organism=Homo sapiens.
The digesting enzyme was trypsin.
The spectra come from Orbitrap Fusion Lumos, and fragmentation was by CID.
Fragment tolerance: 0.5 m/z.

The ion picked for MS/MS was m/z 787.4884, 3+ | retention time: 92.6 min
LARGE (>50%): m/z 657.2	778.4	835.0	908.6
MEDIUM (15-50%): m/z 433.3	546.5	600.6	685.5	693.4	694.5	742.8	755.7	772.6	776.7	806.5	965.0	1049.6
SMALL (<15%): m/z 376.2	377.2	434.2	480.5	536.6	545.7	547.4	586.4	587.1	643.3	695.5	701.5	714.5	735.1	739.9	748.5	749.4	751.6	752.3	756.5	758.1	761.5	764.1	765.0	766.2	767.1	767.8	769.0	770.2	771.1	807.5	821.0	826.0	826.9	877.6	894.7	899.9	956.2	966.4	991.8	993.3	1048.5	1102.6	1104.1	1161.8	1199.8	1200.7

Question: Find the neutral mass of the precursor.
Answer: 2359.443 Da, from (m/z − 1.00728) × 3.

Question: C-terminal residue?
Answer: That is lysine (K).

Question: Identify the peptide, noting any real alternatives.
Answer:
  [+229.1629]-K[+229.1629]ELELQIGNALFIGK[+229.1629] (confident, 99%)

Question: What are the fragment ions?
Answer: 376.2: y1, 433.3: y2, 546.5: y3, 693.4: y4, 806.5: y5, 877.6: y6, 1048.5: y8, 1161.8: y9, 766.2: y12^2, 1199.8: b6, 600.6: b6^2, 657.2: b7^2, 685.5: b8^2, 742.8: b9^2, 778.4: b10^2, 835.0: b11^2, 965.0: b13^2, 993.3: b14^2, 377.2: y1 iso1, 434.2: y2 iso1, 547.4: y3 iso1, 694.5: y4 iso1, 807.5: y5 iso1, 1200.7: b6 iso1